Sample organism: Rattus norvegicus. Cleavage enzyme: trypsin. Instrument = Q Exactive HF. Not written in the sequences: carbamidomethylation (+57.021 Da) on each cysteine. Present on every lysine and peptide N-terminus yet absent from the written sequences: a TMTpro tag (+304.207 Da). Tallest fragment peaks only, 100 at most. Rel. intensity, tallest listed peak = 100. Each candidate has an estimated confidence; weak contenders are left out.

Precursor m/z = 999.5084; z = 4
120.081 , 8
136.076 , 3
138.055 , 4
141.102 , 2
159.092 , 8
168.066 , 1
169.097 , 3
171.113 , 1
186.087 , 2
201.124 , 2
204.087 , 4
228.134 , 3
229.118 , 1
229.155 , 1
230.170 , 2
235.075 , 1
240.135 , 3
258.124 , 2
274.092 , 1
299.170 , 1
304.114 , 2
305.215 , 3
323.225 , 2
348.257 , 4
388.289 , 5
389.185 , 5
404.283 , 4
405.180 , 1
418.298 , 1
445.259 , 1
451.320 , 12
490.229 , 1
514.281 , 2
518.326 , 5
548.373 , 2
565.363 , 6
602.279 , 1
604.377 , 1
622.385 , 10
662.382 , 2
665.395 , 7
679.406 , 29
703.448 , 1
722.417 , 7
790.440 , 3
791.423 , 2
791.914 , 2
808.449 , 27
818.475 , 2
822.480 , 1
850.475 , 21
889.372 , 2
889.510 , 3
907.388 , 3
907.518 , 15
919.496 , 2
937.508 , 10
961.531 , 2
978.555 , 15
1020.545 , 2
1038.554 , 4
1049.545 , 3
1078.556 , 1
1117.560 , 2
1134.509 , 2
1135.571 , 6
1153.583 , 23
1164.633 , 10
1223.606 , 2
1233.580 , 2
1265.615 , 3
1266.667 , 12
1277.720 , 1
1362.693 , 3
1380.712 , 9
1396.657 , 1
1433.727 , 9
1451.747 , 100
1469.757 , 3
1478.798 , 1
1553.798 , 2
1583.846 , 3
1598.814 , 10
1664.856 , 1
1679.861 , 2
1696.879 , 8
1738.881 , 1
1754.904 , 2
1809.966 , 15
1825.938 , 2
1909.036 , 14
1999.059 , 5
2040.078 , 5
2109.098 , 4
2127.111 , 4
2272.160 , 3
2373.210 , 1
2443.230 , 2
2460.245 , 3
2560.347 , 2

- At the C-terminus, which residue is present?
  Lysine (K).

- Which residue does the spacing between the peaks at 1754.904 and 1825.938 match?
  The difference is 71.034, which corresponds to alanine (A), residue mass 71.037.

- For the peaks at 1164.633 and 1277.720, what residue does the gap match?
  Gap of 113.087 observed, consistent with residue mass 113.084 for leucine or isoleucine (L/I).

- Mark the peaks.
  451.32 y1 +K, 565.36 y2 +N, 622.39 y3 +G, 679.41 y4 +G, 808.45 y5 +E, 907.52 y6 +V, 978.56 y7 +A, 1164.63 y8 +W, 1277.72 y9 +L, 1478.80 y11 +SN, 1664.86 y13 +AD, 404.28 b1 +V, 518.33 b2 +N, 665.40 b3 +F, 722.42 b4 +G, 850.48 b5 +Q, 937.51 b6 +S, 1038.55 b7 +T, 1153.58 b8 +D, 1266.67 b9 +L, 1380.71 b10 +N, 1451.75 b11 +A, 1598.81 b12 +F, 1754.90 b14 +VG, 1825.94 b15 +A, 604.38 y3-H2O, 662.38 y4-NH3, 790.44 y5-H2O, 791.42 y5-NH3, 889.51 y6-H2O, 445.26 y6-H2O++, 961.53 y7-NH3, 919.50 b6-H2O, 1020.55 b7-H2O, 1135.57 b8-H2O, 1362.69 b10-H2O, 1433.73 b11-H2O, 1679.86 b13-H2O, 822.48 a5, 171.11 AV internal, 186.09 GQ internal, 201.12 DL-CO internal, 228.13 LN internal, 229.12 DL internal, 235.08 SM[Oxidation] internal, 258.12 WA internal, 299.17 LNA internal, 304.11 STD internal, 405.18 AVSM[Oxidation] internal, 120.08 immonium F, 159.09 immonium W, 305.22 cleaved tag

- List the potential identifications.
  VNFGQSTDLNAFVGAVSM[Oxidation]TAADSNLWAVEGGNK
Conf.: 99%

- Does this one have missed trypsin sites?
  Zero missed sites.

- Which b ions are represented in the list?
  b1, b2, b3, b4, b5, b6, b7, b8, b9, b10, b11, b12, b14 and b15.